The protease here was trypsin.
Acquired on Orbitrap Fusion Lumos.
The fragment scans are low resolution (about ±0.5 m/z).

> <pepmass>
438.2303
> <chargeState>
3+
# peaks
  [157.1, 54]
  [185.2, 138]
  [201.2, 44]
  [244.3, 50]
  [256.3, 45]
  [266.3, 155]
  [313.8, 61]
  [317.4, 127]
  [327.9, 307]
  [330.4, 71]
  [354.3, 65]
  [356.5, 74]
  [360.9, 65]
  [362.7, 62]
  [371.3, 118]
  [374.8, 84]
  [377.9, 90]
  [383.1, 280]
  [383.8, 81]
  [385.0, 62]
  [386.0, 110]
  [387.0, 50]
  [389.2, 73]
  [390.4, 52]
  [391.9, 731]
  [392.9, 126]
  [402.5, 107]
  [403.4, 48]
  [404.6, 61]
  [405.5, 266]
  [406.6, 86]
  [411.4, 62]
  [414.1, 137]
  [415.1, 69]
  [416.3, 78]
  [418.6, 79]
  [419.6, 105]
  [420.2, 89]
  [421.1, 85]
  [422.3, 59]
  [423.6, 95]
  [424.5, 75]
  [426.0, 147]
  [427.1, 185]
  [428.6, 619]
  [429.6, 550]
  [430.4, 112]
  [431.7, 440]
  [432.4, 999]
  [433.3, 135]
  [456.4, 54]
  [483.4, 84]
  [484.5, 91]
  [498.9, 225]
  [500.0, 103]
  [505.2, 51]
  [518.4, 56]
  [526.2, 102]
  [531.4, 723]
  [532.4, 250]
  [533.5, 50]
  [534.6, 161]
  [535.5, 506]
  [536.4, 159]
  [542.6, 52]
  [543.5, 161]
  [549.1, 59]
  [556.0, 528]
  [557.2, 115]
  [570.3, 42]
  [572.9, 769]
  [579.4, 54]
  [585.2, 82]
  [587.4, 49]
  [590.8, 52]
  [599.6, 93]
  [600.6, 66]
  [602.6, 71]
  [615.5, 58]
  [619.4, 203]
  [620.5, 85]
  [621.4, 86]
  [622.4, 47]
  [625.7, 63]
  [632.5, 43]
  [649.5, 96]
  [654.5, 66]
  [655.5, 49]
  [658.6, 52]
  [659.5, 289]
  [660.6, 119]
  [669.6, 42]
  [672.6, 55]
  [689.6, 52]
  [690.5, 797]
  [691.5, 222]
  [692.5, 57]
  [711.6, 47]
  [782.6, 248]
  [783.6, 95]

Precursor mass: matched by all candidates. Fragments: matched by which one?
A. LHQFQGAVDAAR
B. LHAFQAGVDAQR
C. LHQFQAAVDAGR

(A)
Ion matches (b and y): 18 for A, 4 for B and 9 for C.

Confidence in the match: secure, 99%
Fragment matches: 317.4: y3, 327.9: b5++, 391.9: b7++, 432.4: y4, 433.3: y4 13C, 498.9: b9++, 531.4: y5, 532.4: y5 13C, 534.6: b10++, 602.6: y6, 654.5: b5, 659.5: y7, 660.6: y7 13C, 711.6: b6, 782.6: b7, 783.6: b7 13C